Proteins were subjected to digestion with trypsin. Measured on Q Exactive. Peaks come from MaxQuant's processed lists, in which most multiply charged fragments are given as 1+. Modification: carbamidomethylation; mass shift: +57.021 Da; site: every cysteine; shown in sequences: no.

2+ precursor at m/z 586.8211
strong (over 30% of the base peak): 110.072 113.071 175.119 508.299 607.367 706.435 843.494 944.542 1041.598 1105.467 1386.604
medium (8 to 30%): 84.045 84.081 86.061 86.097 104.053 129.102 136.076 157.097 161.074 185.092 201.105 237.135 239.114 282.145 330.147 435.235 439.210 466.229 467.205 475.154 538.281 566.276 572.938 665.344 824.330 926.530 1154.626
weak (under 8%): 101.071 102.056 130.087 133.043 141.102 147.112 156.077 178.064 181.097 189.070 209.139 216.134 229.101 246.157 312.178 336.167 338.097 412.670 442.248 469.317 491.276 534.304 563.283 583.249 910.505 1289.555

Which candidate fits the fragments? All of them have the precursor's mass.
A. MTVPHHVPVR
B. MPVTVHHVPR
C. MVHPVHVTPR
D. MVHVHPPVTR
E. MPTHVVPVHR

E (MPTHVVPVHR).

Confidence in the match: 99%
Annotated peaks: y7 843.494, y4 508.299, y5 607.367, y6 706.435, y8 944.542, y9 1041.598, y1 175.119, immonium H 110.072, immonium M 104.053, b5 566.276, y8-H2O 926.530, int(TH) 239.114, a2 201.105, b4 467.205, int(HV) 237.135, b6 665.344, b3 330.147, a4 439.210, a5 538.281, int(PTHV) 435.235, b2 229.101, int(PTH) 336.167, int(HV-CO) 209.139, int(PTHVV) 534.304, y2 312.178, y4-NH3 491.276